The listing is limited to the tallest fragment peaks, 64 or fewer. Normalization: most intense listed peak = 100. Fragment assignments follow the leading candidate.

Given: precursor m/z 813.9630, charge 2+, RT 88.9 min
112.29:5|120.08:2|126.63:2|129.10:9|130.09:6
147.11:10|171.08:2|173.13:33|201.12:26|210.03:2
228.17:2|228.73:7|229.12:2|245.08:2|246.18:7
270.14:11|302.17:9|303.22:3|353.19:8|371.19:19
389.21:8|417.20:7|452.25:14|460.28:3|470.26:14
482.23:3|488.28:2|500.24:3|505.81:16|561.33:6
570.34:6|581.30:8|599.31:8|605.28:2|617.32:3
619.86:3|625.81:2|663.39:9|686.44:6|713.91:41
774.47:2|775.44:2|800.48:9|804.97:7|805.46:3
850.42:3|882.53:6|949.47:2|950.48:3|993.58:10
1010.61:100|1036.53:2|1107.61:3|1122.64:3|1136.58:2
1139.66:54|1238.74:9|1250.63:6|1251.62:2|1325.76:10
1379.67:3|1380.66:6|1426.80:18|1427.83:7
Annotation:
y1 +K: 147.11
y2 +R: 303.22
y6: 686.44
y7 +N: 800.48
y9 +PL: 1010.61
y9 2+: 505.81
y10 +E: 1139.66
y10 2+: 570.34
y11 +V: 1238.74
y11 2+: 619.86
y12 +S: 1325.76
y12 2+: 663.39
y13 +T: 1426.80
y13 2+: 713.91
b2 +TV: 201.12
b3 +T: 302.17
b4 +S: 389.21
b5 +V: 488.28
b6 +E: 617.32
y1-H2O: 129.10
y1-NH3: 130.09
y9-NH3: 993.58
y10-NH3: 1122.64
y10-H2O 2+: 561.33
b4-H2O: 371.19
b5-H2O: 470.26
b6-H2O: 599.31
a2: 173.13
a5: 460.28
precursor-H2O 2+: 804.97
precursor-NH3 2+: 805.46
internal VE: 229.12
internal TSVE: 417.20
Peptide call: TVTSVEPLNGNLVRK
Certainty: confident
Elemental formula: C70H123N21O23
Calculated mass: 1625.9101 Da
Precursor error: +0.8 ppm
Share of listed intensity explained: 78%
Taxon: Mus musculus
Neutral mass: 1625.911 Da
Order not shown by the fragments: T1-V2, P7-L8, G10-V13

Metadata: The sample was sourced from Mus musculus. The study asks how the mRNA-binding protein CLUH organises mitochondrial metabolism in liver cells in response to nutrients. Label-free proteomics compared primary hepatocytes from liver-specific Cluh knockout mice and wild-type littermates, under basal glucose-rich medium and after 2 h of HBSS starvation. Recorded for this sample: material: primary hepatocytes; genotype: liver-specific Cluh knockout. The proteins underwent trypsin digestion. Instrument: Q Exactive, HCD.